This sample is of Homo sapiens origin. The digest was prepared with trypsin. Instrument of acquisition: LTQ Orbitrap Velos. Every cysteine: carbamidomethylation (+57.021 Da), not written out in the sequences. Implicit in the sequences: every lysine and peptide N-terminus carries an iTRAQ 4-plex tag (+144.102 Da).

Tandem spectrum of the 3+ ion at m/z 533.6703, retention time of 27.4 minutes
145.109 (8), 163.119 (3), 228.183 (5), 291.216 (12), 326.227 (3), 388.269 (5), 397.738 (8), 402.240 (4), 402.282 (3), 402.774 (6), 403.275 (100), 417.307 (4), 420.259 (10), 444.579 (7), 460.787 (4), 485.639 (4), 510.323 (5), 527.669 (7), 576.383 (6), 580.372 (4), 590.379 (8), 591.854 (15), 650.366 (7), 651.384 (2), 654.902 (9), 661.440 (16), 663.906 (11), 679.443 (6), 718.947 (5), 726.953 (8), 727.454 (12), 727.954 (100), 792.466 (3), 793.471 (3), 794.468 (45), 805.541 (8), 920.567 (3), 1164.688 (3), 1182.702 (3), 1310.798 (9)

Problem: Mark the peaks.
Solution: 291.216 y1, 420.259 y2, 805.541 y4, 403.275 y4^2, 920.567 y5, 460.787 y5^2, 510.323 y6^2, 1182.702 y7, 591.854 y7^2, 417.307 b1, 580.372 b2, 679.443 b3, 794.468 b4, 397.738 b4^2, 590.379 b6^2, 654.902 b7^2, 1164.688 y7-H2O, 527.669 parent-H2O^3, 650.366 YVDK internal, 145.109 tag ion

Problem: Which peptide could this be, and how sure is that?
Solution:
1. KYVDKLEK [0.99]

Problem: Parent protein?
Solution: Ubiquitin carboxyl-terminal hydrolase 5 (USP5, P45974), residues 353 to 360.

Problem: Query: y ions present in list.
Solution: y1, y2, y4, y5, y6 and y7.

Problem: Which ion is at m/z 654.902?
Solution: m/z: 654.902 | Ion: b7^2 | Description: the first 7 residues (KYVDKLE), charge 2+